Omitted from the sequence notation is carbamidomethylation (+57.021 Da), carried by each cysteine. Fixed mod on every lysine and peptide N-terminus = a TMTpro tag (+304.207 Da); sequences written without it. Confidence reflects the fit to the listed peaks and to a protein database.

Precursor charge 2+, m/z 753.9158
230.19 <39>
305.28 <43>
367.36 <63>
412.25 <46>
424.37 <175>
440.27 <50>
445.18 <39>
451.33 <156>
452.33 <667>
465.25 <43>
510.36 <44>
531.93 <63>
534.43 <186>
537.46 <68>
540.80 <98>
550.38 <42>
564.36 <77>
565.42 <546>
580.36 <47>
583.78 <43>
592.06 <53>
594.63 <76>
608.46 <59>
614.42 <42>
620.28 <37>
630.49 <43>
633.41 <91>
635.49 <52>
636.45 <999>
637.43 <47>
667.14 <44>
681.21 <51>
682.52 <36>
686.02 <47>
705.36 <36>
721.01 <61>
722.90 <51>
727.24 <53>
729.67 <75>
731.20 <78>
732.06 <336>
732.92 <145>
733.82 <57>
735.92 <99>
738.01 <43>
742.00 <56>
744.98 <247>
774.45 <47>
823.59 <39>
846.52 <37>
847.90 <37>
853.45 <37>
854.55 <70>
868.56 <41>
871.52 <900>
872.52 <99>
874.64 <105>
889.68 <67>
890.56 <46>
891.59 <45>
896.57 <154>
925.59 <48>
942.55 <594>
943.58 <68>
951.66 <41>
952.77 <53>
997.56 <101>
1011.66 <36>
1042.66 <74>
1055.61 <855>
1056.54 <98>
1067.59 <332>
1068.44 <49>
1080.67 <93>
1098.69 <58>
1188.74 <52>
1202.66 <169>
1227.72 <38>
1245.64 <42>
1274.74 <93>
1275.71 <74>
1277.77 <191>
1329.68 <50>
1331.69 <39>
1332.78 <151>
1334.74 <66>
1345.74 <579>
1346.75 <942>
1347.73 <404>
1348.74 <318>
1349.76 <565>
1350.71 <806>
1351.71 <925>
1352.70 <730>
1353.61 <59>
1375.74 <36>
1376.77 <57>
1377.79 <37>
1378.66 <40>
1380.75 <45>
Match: FLAPYTTFSR (0.99)
PTMs: only the fixed ones | Calculated mass: 1505.8203 Da | Mass error: -2.2 ppm | Matched intensity: 39% | Protein match: Proteasomal ATPase-associated factor 1 (PAAF1, Q9BRP4) | Protein positions: 80-89 | Protein's organism: Homo sapiens | Precursor neutral mass: 1505.817 Da | Stretches of unproven order: F8-S9
What each peak is: 424.37 is a1, 452.33 is b1, 510.36 is y4, 537.46 is a2, 565.42 is b2, 608.46 is a3, 636.45 is b3, 637.43 is b3 isotope, 744.98 is precursor-H2O++, 774.45 is y6, 853.45 is y7-H2O, 854.55 is y7-NH3, 868.56 is a5, 871.52 is y7, 872.52 is y7 isotope, 896.57 is b5, 925.59 is y8-NH3, 942.55 is y8, 943.58 is y8 isotope, 997.56 is b6, 1055.61 is y9, 1056.54 is y9 isotope, 1080.67 is b7-H2O, 1098.69 is b7, 1227.72 is b8-H2O, 1332.78 is b9

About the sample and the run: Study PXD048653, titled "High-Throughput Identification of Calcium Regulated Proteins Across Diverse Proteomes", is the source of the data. The sample was sourced from Homo sapiens. Proteome integral solubility alteration (PISA) thermal stability assays were used to find proteins whose thermostability changes with calcium, across human cell lysate, yeast lysate and mouse mitochondria. In these runs, HEK293T lysates treated with EGTA, calcium, magnesium or calcium plus magnesium were heated over a 42-62 °C gradient, and the soluble fractions were TMTpro-multiplexed and fractionated. Sample conditions: strain: HEK293T; material: cell lysate, soluble fraction after heating; treatment: thermal gradient 42-62 °C (PISA); fraction: 3. Digestion protease: trypsin. Measured on Orbitrap Eclipse (CID). Expect fragment mass errors of up to 0.5 m/z.